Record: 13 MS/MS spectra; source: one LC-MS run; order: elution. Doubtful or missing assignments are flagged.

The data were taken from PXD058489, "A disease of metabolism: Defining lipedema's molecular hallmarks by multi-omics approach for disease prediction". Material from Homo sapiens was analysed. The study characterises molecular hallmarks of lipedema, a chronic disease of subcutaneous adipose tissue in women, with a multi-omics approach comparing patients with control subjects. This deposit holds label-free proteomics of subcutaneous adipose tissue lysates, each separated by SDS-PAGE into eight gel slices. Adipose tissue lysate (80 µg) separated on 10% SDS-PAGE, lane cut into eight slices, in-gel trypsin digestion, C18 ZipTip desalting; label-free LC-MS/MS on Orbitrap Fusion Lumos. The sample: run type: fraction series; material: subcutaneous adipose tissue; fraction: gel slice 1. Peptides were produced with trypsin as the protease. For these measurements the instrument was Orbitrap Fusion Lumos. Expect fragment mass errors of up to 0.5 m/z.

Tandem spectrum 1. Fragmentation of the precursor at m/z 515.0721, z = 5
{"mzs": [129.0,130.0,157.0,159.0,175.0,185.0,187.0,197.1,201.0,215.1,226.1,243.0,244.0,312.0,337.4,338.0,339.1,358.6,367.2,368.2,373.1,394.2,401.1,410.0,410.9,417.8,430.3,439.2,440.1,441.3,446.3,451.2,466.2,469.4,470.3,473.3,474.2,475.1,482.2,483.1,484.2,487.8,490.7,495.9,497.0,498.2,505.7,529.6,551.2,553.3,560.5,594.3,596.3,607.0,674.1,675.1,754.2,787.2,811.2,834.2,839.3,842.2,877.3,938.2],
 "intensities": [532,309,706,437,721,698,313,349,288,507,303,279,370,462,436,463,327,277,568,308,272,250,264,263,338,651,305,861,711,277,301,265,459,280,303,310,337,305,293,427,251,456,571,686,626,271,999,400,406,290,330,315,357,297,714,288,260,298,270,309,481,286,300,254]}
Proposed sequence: no confident match

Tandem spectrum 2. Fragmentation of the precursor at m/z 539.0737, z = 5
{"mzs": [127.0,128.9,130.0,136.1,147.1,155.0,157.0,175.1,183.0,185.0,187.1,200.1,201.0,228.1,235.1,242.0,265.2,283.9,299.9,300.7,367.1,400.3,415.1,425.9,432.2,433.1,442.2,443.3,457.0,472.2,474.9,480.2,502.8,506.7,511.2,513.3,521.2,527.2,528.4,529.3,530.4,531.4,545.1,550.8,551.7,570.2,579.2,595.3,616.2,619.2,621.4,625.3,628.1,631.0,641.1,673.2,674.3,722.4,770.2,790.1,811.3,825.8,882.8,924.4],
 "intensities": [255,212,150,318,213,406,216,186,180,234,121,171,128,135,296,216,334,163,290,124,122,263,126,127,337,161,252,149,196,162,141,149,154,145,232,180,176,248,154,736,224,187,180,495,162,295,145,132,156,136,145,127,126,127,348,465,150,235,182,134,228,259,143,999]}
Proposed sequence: HPGAHQGNLASGLHSN(deam)AIASPGSPSLGR
Confidence: tentative, 50%
Next best: HPGAHQGN(deam)LASGLHSNAIASPGSPSLGR - speculative, 25%; HPGAHQ(deam)GNLASGLHSNAIASPGSPSLGR - speculative, 5%
Peak assignments for the leading candidate:
175.1 → y1
235.1 → b2
265.2 → y5++
400.3 → b8++
415.1 → y4-NH3
432.2 → y4
529.3 → y5
530.4 → y5 M+1
550.8 → b17+++
616.2 → y6
628.1 → b6
673.2 → y7
674.3 → y7 M+1
770.2 → y8
811.3 → y17++
825.8 → b17++

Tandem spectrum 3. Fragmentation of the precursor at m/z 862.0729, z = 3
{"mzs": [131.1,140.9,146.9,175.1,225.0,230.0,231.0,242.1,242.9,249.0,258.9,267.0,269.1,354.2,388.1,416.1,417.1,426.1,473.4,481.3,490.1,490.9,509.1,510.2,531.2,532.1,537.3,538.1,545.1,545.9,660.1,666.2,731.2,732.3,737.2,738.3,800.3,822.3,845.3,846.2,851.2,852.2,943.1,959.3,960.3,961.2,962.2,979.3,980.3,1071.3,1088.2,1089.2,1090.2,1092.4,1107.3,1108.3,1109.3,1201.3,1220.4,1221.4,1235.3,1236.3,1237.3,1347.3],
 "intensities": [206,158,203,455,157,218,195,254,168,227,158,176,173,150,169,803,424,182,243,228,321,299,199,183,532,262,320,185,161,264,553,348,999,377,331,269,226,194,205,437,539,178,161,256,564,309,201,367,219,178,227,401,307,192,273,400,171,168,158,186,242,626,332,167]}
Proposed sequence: GTQLHEANQQLQFENN(deam)AEDLQR
Confidence: tentative, 60%
Next best: GTQLHEANQQLQFEN(deam)NAEDLQR - speculative, 30%
Peak assignments for the leading candidate:
131.1 → a2
140.9 → b2-H2O
175.1 → y1
258.9 → a3
269.1 → b5++ or b3-H2O
416.1 → y3
426.1 → b8++
490.1 → b9++
509.1 → a5
531.2 → y4
537.3 → b5
545.1 → y9++ or b10-H2O++
660.1 → y5
666.2 → b6
731.2 → y6
732.3 → y6 M+1
737.2 → b7
846.2 → y7
851.2 → b8
852.2 → b8 M+1
960.3 → y8
961.2 → y8 M+1
979.3 → b9
980.3 → b9 M+1
1071.3 → y9-H2O
1089.2 → y9
1090.2 → y9 M+1
1107.3 → b10
1220.4 → b11
1236.3 → y10
1237.3 → y10 M+1

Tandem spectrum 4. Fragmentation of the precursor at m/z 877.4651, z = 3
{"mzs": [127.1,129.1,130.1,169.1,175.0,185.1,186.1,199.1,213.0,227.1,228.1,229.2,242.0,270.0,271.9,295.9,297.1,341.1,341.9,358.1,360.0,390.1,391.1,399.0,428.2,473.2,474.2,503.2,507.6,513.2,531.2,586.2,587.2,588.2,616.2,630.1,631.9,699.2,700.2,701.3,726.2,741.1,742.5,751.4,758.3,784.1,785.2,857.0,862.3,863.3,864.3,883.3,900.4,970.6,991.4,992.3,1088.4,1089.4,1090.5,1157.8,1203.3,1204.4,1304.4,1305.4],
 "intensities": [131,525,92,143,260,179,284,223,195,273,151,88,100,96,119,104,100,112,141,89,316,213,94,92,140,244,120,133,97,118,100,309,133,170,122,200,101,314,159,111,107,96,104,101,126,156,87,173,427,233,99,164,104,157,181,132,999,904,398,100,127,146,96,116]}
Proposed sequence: no confident match

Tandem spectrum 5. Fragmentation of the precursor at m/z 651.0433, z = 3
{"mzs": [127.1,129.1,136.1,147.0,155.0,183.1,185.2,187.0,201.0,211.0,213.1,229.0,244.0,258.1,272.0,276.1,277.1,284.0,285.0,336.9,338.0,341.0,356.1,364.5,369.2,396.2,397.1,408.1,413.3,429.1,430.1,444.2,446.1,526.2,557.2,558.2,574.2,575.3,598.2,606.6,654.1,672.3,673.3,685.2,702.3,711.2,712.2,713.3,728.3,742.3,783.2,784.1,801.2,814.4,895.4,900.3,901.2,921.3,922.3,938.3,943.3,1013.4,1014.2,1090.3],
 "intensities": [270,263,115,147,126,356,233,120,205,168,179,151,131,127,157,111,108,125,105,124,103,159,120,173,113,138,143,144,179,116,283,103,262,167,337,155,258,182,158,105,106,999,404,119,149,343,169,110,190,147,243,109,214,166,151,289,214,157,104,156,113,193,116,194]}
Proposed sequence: KDTVIK(carb)PLLVEPEGLEK
Confidence: good, 90%
Peak assignments:
147.0 → y1
244.0 → b2
276.1 → y2
413.3 → b7++
429.1 → y4-NH3
444.2 → b4
446.1 → y4
526.2 → b9++
557.2 → b5
558.2 → b5 M+1
672.3 → y6
673.3 → y6 M+1
728.3 → b6
801.2 → y7
900.3 → y8
901.2 → y8 M+1
1013.4 → y9
1014.2 → y9 M+1

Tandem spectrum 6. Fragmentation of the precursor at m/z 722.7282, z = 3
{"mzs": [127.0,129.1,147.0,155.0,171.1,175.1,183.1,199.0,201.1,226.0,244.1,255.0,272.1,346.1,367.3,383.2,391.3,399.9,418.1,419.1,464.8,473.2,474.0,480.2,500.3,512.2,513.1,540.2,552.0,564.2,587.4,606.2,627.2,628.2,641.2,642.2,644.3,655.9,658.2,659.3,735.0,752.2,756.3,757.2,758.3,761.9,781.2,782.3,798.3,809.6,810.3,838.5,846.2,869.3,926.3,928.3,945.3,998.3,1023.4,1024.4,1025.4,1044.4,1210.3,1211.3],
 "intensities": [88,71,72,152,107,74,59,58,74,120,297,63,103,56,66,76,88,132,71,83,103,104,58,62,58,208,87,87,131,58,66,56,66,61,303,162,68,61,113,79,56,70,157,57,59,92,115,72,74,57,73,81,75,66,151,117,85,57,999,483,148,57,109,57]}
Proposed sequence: (carb)-VTQQGLKM(ox)VVPGLDGAQIPR
Confidence: fair, 80%
Next best: VTQQGLK(carb)M(ox)VVPGLDGAQIPR - speculative, 5%
Peak assignments for the leading candidate:
175.1 → y1
226.0 → b2-H2O
244.1 → b2
255.0 → y2-NH3
272.1 → y2
399.9 → b7++
473.2 → b8++
512.2 → y10++
641.2 → y6
642.2 → y6 M+1
756.3 → y7
757.2 → y7 M+1
781.2 → b7-NH3
782.3 → b7-NH3 M+1
798.3 → b7
869.3 → y8
926.3 → y9
928.3 → b8-NH3
945.3 → b8
1023.4 → y10
1024.4 → y10 M+1
1044.4 → b9

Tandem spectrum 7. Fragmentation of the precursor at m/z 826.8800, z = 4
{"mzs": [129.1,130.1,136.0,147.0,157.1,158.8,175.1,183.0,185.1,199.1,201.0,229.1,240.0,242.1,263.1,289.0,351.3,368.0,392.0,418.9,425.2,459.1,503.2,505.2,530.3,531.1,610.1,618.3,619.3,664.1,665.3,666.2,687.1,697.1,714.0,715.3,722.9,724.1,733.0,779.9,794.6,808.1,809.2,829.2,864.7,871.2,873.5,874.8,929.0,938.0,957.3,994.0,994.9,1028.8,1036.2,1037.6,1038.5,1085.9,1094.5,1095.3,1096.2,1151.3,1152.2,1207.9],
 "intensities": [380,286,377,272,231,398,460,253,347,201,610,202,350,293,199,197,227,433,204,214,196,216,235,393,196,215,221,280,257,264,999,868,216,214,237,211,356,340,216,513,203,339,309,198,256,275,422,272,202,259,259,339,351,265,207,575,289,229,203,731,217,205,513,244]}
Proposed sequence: QQQLEDM(ox)IIDSLQWDDHREETEELMR at M+1
Confidence: good, 90%
Peak assignments:
157.1 → y1-H2O
158.8 → W immonium
175.1 → y1
229.1 → a2
530.3 → y4-H2O
665.3 → y10++
722.9 → y11++
779.9 → b13++
994.0 → y15++
1036.2 → y8
1037.6 → y16++
1095.3 → y17++
1207.9 → y19++

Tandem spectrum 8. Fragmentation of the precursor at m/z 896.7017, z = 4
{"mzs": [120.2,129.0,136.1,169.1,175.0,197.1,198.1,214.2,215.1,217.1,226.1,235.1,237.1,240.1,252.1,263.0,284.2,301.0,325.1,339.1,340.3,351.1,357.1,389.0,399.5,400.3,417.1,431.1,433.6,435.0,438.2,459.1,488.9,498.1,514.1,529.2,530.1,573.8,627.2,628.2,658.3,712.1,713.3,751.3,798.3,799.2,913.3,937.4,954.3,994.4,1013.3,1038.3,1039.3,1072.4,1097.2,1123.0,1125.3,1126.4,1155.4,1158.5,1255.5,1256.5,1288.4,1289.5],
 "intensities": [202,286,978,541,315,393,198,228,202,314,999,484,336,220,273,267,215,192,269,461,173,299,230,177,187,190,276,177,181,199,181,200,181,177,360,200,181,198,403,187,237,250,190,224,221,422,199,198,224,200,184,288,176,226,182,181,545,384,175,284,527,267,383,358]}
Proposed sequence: VYATILN(deam)AGTNTDGFKEQGVTFPSGDIQEQLIR
Confidence: speculative, 35%
Next best: VYATILNAGTN(deam)TDGFKEQGVTFPSGDIQEQLIR - speculative, 35%; VYATILNAGTNTDGFKEQ(deam)GVTFPSGDIQEQLIR - speculative, 15%
Peak assignments for the leading candidate:
120.2 → F immonium
136.1 → Y immonium
175.0 → y1
235.1 → a2
263.0 → b2
417.1 → b4-H2O
435.0 → b4
529.2 → y4
658.3 → y5
913.3 → y25+++
1125.3 → y20++
1158.5 → y10
1255.5 → y11
1256.5 → y11 M+1

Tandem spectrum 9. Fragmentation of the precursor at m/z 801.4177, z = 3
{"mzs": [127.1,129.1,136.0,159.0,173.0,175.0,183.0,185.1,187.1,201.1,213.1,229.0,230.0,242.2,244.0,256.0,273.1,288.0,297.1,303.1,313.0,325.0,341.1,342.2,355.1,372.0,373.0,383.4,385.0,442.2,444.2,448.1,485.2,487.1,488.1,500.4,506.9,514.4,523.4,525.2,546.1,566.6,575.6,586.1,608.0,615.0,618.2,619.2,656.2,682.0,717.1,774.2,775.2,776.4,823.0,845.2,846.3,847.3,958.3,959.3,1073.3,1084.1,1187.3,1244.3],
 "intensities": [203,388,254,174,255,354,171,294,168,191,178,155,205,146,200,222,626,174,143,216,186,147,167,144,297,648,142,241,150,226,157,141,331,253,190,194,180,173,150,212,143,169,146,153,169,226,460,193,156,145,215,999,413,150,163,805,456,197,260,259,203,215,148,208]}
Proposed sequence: TK(carb)VIESTQDLGNDLAGVMALQR
Confidence: fair, 65%
Next best: (carb)-TKVIESTQDLGNDLAGVMALQR - speculative, 25%
Peak assignments for the leading candidate:
175.0 → y1
244.0 → y4++
256.0 → b2-NH3
273.1 → b2
303.1 → y2
372.0 → b3
373.0 → b3 M+1
485.2 → b4
487.1 → y4
618.2 → y5
619.2 → y5 M+1
656.2 → b12-H2O++
717.1 → y6
774.2 → y7
775.2 → y7 M+1
845.2 → y8
846.3 → y8 M+1
958.3 → y9 or b18++
1073.3 → y10
1187.3 → y11
1244.3 → y12

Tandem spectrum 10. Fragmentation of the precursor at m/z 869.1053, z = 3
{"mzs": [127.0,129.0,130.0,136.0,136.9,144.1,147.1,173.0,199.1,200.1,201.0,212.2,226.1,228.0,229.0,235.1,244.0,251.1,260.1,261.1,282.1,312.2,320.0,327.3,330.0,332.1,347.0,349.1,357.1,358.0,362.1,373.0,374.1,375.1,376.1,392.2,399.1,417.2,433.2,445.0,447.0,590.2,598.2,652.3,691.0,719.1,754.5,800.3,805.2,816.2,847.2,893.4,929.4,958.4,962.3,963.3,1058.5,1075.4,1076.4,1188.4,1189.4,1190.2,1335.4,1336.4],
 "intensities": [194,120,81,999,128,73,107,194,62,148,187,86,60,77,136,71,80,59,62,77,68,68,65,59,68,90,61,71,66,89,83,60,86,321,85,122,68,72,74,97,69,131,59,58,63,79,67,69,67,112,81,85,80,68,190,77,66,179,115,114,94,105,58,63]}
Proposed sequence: K(carb)GYVSLEDYTAFLIDKESENIK
Confidence: fair, 80%
Next best: (carb)-KGYVSLEDYTAFLIDKESENIK - speculative, 5%
Peak assignments for the leading candidate:
129.0 → y1-H2O
136.0 → Y immonium
144.1 → a1
147.1 → y1
201.0 → a2
229.0 → b2
260.1 → y2
357.1 → y3-NH3
374.1 → y3
375.1 → b3-NH3
376.1 → b3-NH3 M+1
392.2 → b3
590.2 → y5
719.1 → y6
754.5 → y13++
847.2 → y7
893.4 → y15++
962.3 → y8
963.3 → y8 M+1
1075.4 → y9
1076.4 → y9 M+1
1188.4 → y10
1189.4 → y10 M+1
1335.4 → y11

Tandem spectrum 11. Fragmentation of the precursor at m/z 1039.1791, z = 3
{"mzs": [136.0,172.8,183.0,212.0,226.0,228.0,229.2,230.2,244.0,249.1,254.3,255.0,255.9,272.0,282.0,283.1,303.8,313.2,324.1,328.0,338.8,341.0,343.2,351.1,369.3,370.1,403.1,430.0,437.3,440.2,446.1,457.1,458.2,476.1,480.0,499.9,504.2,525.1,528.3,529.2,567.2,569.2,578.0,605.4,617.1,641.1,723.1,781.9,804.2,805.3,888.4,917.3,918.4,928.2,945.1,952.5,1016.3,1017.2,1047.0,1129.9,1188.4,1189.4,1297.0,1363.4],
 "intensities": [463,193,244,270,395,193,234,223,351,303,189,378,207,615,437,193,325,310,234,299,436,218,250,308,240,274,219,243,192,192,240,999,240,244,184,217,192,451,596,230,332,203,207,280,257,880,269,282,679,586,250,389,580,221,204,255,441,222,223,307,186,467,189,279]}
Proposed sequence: NEPLASYLGYTVN(deam)SATASSGDVLYIAGQPR
Confidence: fair, 65%
Peak assignments:
136.0 → Y immonium
226.0 → b2-H2O
229.2 → y4++
244.0 → b2
272.0 → y2
313.2 → a3
341.0 → b3
457.1 → y4
458.2 → y4 M+1
525.1 → b5
528.3 → y5
529.2 → y5 M+1
641.1 → y6
804.2 → y7
888.4 → b8
917.3 → y8
928.2 → b9-NH3
945.1 → y19-H2O++ or b9
1016.3 → y9
1017.2 → y9 M+1
1188.4 → y11

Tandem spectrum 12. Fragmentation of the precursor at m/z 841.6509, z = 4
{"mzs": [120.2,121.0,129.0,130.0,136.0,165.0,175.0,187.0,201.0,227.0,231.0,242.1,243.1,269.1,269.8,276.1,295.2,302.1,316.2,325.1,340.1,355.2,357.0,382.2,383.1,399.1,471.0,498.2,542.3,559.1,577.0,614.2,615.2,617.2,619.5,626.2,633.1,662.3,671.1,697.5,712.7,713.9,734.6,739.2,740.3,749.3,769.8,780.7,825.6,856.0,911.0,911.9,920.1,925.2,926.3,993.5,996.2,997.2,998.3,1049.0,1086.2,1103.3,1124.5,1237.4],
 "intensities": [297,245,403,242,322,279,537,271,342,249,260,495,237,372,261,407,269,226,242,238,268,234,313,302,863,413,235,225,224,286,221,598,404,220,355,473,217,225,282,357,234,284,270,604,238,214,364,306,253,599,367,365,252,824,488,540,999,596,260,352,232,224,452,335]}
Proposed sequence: (carb)-KNLQDAENFFQFQGDADDLKAWLQDAHR
Confidence: speculative, 30%
Next best: K(carb)NLQDAENFFQFQGDADDLKAWLQDAHR - speculative, 20%
Peak assignments for the leading candidate:
175.0 → y1
383.1 → y3
399.1 → b3
498.2 → y4
619.5 → y10++
626.2 → y5
739.2 → y6
740.3 → y6 M+1
769.8 → y13++
856.0 → y15++ or b14++
920.1 → y16++
993.5 → y17++
1103.3 → b9
1124.5 → y9

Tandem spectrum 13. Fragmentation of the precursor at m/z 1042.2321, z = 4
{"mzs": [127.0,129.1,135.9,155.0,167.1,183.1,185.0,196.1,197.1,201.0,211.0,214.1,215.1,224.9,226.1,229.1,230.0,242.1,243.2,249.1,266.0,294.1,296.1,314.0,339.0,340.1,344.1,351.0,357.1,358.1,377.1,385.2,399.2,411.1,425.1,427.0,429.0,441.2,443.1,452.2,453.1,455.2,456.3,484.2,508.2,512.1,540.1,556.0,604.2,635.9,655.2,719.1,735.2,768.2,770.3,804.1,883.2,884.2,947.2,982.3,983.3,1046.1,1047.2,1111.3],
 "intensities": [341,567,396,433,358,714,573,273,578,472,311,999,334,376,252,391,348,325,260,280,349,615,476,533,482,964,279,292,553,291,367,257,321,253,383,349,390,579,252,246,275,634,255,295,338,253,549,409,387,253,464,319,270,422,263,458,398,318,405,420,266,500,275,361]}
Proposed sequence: QIDLSSADAAQEHEEVTVEGPLEDPSELEVDIDYFM(ox)K at M+1
Confidence: tentative, 60%
Peak assignments:
129.1 → y1-H2O
135.9 → Y immonium
214.1 → a2
242.1 → b2
294.1 → y2
357.1 → b3
441.2 → y3
452.2 → b4-H2O
604.2 → y4
719.1 → y5